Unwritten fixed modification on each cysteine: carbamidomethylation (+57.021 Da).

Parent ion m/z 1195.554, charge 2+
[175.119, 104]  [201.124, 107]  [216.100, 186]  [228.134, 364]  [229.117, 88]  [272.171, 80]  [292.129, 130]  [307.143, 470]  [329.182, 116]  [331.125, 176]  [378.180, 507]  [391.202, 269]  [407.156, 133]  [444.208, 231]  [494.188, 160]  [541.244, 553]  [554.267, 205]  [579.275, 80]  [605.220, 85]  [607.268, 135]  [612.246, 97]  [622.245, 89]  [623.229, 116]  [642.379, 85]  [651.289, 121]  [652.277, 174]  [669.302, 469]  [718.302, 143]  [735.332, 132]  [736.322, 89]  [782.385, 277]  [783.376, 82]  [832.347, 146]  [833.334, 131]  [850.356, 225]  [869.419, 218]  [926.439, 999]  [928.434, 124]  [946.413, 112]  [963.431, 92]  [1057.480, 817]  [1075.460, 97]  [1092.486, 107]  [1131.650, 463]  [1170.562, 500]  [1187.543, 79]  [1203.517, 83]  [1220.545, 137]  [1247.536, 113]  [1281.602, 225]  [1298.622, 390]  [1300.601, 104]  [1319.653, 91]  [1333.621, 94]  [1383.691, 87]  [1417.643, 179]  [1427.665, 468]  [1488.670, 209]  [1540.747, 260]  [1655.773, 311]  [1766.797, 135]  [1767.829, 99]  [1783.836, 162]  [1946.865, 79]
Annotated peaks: 307.143 (y2+ +CK) | 378.180 (y3+ +A) | 541.244 (y4+ +Y) | 669.302 (y5+ +Q) | 782.385 (y6+ +I) | 869.419 (y7+ +S) | 926.439 (y8+ +G) | 1057.480 (y9+ +M) | 1170.562 (y10+ +L) | 1298.622 (y11+ +Q) | 1427.665 (y12+ +E) | 1540.747 (y13+ +L) | 1655.773 (y14+ +D) | 1783.836 (y15+ +Q) | 228.134 (b2+ +IN) | 329.182 (b3+ +T) | 444.208 (b4+ +D) | 607.268 (b5+ +Y) | 735.332 (b6+ +Q) | 850.356 (b7+ +D) | 1092.486 (b9+ +LE) | 1220.545 (b10+ +Q) | 1333.621 (b11+ +L) | 652.277 (y5-NH3+) | 1281.602 (y11-NH3+) | 1766.797 (y15-NH3+) | 718.302 (b6-NH3+) | 832.347 (b7-H2O+) | 833.334 (b7-NH3+) | 946.413 (b8-NH3+) | 1075.460 (b9-NH3+) | 1203.517 (b10-NH3+) | 579.275 (a5+) | 201.124 (internal SI) | 229.117 (internal DL) | 292.129 (internal YQ) | 331.125 (internal NTD) | 407.156 (internal DYQ) | 494.188 (internal NTDY)
Top candidate: INTDYQDLEQLMGSIQYACK (99%)
Explained intensity: 75%
Bond coverage: 17 of 19
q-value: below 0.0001
Order not fixed by the main ion series: I1-N2, C19-K20

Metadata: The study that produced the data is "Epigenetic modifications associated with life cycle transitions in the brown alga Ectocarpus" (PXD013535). The sample was taken from Ectocarpus siliculosus. Recorded for this sample: strain: Ec32; material: histones from isolated nuclei; extract: acid-extracted histones, SDS-PAGE gel band, protease digest. Protein digestion was performed with trypsin. These are HCD spectra acquired on Q Exactive HF-X.